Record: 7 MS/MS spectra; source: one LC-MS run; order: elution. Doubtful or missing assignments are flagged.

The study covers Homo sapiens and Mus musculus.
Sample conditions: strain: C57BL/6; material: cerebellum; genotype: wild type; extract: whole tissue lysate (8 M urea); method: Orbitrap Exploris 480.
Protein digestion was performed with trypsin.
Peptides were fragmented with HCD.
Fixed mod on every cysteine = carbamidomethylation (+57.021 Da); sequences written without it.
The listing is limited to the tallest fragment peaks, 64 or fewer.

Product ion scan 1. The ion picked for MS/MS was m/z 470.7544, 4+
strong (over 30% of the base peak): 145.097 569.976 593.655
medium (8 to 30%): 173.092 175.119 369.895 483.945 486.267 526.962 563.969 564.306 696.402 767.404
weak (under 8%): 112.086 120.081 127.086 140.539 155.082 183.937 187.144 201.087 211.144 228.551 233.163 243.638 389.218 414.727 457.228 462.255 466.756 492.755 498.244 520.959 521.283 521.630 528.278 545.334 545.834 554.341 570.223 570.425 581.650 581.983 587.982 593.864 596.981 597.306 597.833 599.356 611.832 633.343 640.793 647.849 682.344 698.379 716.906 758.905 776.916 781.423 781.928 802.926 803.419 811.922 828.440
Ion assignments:
- y1 +R, 175.12
- y3 +VD, 389.22
- y4 +P, 486.27
- y4(2+), 243.64
- y5 +I, 599.36
- y6 +P, 696.40
- y9(2+) +RRV, 554.34
- y9(3+), 369.90
- y12(3+) +NLD, 483.95
- y13(3+) +E, 526.96
- y14(3+) +E, 569.98
- y15(3+) +A, 593.66
- b2 +TA, 173.09
- y9-18(2+), 545.33
- y12-17(2+), 716.91
- y13-17(2+), 781.42
- b2-18, 155.08
- a2, 145.10
- AE internal, 201.09
- PI internal, 211.14
- imm(R-17), 112.09
- y9-18(2+) 13C, 545.83
- y13-17(2+) 13C, 781.93
Proposed peptide: TAEENLDRRVPIPVDR
Certainty: confident, 99%
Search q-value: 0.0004; Neutral mass: 1878.988 Da

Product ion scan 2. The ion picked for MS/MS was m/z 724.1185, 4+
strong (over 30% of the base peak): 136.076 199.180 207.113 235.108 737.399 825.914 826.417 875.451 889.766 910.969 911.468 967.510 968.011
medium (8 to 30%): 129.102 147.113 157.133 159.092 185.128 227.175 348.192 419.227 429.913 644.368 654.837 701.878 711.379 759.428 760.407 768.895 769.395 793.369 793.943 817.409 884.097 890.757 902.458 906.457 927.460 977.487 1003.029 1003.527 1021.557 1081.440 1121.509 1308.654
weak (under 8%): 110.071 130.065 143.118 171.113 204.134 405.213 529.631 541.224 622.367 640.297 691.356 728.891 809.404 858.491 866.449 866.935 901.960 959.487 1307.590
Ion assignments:
- y11(2+), 644.37
- y11(3+), 429.91
- y12(2+) +D, 701.88
- y13(2+) +A, 737.40
- y14(2+) +L, 793.94
- y14(3+), 529.63
- y23(3+), 889.77
- y24(3+) +L, 927.46
- b2 +LL, 227.18
- b10, 1121.51
- b11 +W, 1307.59
- y13-17(2+), 728.89
- a2, 199.18
- imm(Y), 136.08
- imm(W), 159.09
Proposed peptide: LLGYDRCDAGWLADGSVRYPISRPR
Certainty: likely, 65%
Other candidates: ILGYDRCDAGWLADGSVRYPISRPR (unlikely, 25%)
Mass alone cannot separate the I and L versions.
Neutral mass: 2892.445 Da

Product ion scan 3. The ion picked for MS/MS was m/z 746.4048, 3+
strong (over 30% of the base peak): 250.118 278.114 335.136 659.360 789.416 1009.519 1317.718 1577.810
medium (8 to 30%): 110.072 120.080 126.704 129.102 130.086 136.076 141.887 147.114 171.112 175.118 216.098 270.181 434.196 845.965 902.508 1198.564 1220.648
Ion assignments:
- y1 +K, 147.11
- y10, 1220.65
- y11 +P, 1317.72
- y11(2+), 659.36
- y13 +PY, 1577.81
- y13(2+), 789.42
- y14(2+) +I, 845.97
- y15(2+) +I, 902.51
- b2 +NY, 278.11
- b3 +G, 335.14
- b4 +V, 434.20
- y1-18, 129.10
- y1-17, 130.09
- a2, 250.12
- GVI internal, 270.18
- imm(Y), 136.08
Proposed peptide: NYGVIIPYPPSNRYETLLK
Certainty: probable, 90%
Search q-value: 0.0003; Neutral mass: 2236.193 Da

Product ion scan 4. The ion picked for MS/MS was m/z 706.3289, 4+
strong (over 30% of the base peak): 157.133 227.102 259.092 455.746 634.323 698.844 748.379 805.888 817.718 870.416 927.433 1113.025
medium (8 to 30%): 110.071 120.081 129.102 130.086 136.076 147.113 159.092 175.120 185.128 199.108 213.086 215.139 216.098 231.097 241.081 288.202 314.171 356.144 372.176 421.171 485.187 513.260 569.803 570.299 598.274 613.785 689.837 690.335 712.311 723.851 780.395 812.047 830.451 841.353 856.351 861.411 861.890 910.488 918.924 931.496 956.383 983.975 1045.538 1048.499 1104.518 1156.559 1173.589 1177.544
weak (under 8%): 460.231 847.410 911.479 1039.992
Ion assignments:
- y1 +R, 175.12
- y2 +L, 288.20
- y7, 910.49
- y7(2+), 455.75
- y8(2+) +D, 513.26
- y9(2+) +I, 569.80
- y10(2+) +E, 634.32
- y11(2+) +E, 698.84
- y12(2+) +V, 748.38
- y13(2+) +D, 805.89
- y14(2+) +E, 870.42
- y15(2+) +N, 927.43
- y16(2+) +L, 983.98
- y17(2+) +E, 1048.50
- y18(2+) +E, 1113.03
- y19(2+) +E, 1177.54
- y20(3+) +P, 817.72
- b2 +EE, 259.09
- b3 +I, 372.18
- b5 +PE, 598.27
- b7 +EE, 856.35
- y11-18(2+), 689.84
- y11-17(2+), 690.34
- y14-18(2+), 861.41
- y14-17(2+), 861.89
- y15-17(2+), 918.92
- y17-17(2+), 1039.99
- y18-17(2+), 1104.52
- b2-18, 241.08
- a2, 231.10
- PE-28 internal, 199.11
- PE internal, 227.10
- PEE internal, 356.14
- PEEE internal, 485.19
- PEEELN internal, 712.31
- imm(H), 110.07
Proposed peptide: EEIPEEELNEDVEEIDHAERELR
Certainty: confident, 99%
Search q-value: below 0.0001; Neutral mass: 2821.286 Da
Probably co-isolated: AIEIYEQVGANTMDNPLLK (3+), giving y1 147.11, b2 185.13, b3 314.17, y8 931.50, y9 1045.54, y11 1173.59

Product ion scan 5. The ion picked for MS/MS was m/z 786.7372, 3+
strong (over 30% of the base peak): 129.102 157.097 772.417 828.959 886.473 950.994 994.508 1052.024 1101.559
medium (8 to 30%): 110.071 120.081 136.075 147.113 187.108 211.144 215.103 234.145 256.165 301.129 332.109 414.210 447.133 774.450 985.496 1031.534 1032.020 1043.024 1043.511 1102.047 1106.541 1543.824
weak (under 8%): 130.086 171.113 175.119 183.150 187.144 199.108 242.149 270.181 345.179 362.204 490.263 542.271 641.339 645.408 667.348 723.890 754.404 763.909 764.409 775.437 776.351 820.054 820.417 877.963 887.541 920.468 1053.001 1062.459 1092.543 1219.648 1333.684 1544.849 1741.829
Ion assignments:
- y1 +K, 147.11
- y2 +S, 234.15
- y3 +Q, 362.20
- y4 +Q, 490.26
- y10, 1219.65
- y11 +N, 1333.68
- y11(2+), 667.35
- y12(2+) +L, 723.89
- y13 +P, 1543.82
- y13(2+), 772.42
- y14(2+) +L, 828.96
- y15(2+) +D, 886.47
- y16(2+) +E, 950.99
- y17(2+) +S, 994.51
- y18(2+) +D, 1052.02
- y19(2+) +V, 1101.56
- b2 +GV, 157.10
- b3 +V, 256.17
- y1-17, 130.09
- y3-17, 345.18
- y13-17(2+), 763.91
- y15-17(2+), 877.96
- y17-18(2+), 985.50
- y18-18(2+), 1043.02
- y18-17(2+), 1043.51
- y19-18(2+), 1092.54
- a2, 129.10
- LP-28 internal, 183.15
- VD-28 internal, 187.11
- LP internal, 211.14
- VD internal, 215.10
- LQ internal, 242.15
- DSE internal, 332.11
- DSED internal, 447.13
- y13-17(2+) 13C, 764.41
Proposed peptide: GVVDSEDLPLNISREMLQQSK
Certainty: confident, 99%
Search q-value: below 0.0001; Neutral mass: 2357.190 Da

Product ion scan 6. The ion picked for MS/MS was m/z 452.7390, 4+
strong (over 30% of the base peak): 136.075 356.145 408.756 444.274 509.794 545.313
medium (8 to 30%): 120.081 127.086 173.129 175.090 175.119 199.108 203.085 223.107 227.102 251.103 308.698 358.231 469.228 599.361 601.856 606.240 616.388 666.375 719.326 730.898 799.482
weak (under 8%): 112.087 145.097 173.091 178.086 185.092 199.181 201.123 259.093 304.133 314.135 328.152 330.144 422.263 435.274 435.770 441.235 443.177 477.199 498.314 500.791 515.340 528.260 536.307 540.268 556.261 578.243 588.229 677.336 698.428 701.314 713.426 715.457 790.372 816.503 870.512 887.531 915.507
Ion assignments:
- y1 +R, 175.12
- y4 +ALR, 515.34
- y5 +T, 616.39
- y5(2+), 308.70
- y6 +V, 715.46
- y6(2+), 358.23
- y7 +T, 816.50
- y7(2+), 408.76
- y8(2+) +A, 444.27
- y9(2+) +M, 509.79
- y10(2+) +A, 545.31
- y11(2+) +I, 601.86
- y12(2+) +E, 666.38
- y13(2+) +E, 730.90
- b2 +YS, 251.10
- b4 +PE, 477.20
- b5 +E, 606.24
- b6 +I, 719.33
- y4-17, 498.31
- y5-17, 599.36
- y6-17, 698.43
- y7-17, 799.48
- y8-17, 870.51
- y9-18(2+), 500.79
- y10-18(2+), 536.31
- b3-18, 330.14
- b5-18, 588.23
- b6-18, 701.31
- a2, 223.11
- a5, 578.24
- AT-28 internal, 145.10
- AT internal, 173.09
- TV-28 internal, 173.13
- AM-28 internal, 175.09
- SP internal, 185.09
- PE-28 internal, 199.11
- TV internal, 201.12
- AM internal, 203.09
- PE internal, 227.10
- EE internal, 259.09
- MAT internal, 304.13
- SPE internal, 314.14
- PEE internal, 356.15
- SPEE internal, 443.18
- PEEI internal, 469.23
- PEEIA internal, 540.27
- imm(R-17), 112.09
- imm(Y), 136.08
Proposed peptide: YSPEEIAMATVTALRR
Certainty: confident, 99%
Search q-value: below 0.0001; Species: Mus musculus; Neutral mass: 1806.927 Da

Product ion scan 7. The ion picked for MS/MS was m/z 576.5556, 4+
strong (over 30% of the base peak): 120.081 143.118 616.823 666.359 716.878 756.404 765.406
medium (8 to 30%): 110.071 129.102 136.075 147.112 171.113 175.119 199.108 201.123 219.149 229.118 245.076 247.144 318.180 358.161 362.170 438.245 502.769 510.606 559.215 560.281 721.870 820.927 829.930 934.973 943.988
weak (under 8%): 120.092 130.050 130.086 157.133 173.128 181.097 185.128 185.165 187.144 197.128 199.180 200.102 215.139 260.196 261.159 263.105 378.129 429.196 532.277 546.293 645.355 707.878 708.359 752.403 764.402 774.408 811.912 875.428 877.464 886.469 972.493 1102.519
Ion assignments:
- y1 +R, 175.12
- y7(2+), 438.25
- y8(2+) +E, 502.77
- y9(2+) +D, 560.28
- y10(2+) +I, 616.82
- y11(2+) +V, 666.36
- y12(2+) +T, 716.88
- y13(2+) +P, 765.41
- y13(3+), 510.61
- y14(2+) +E, 829.93
- y15(2+) +L, 886.47
- y16(2+) +D, 943.99
- b2 +AV, 171.11
- b3 +F, 318.18
- b5 +VD, 532.28
- b6 +L, 645.36
- b7 +E, 774.41
- b9 +PT, 972.49
- y9-17, 1102.52
- y12-18(2+), 707.88
- y12-17(2+), 708.36
- y14-18(2+), 820.93
- y15-18(2+), 877.46
- b7-18, 756.40
- a2, 143.12
- TV-28 internal, 173.13
- PT-18 internal, 181.10
- PT internal, 199.11
- TV internal, 201.12
- VF-28 internal, 219.15
- DL internal, 229.12
- DE internal, 245.08
- VF internal, 247.14
- DLE internal, 358.16
- FVD internal, 362.17
- imm(F), 120.08
- imm(Y), 136.08
Proposed peptide: AVFVDLEPTVIDEIRNGPYR
Certainty: confident, 99%
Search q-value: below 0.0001; Species: Homo sapiens; Neutral mass: 2302.193 Da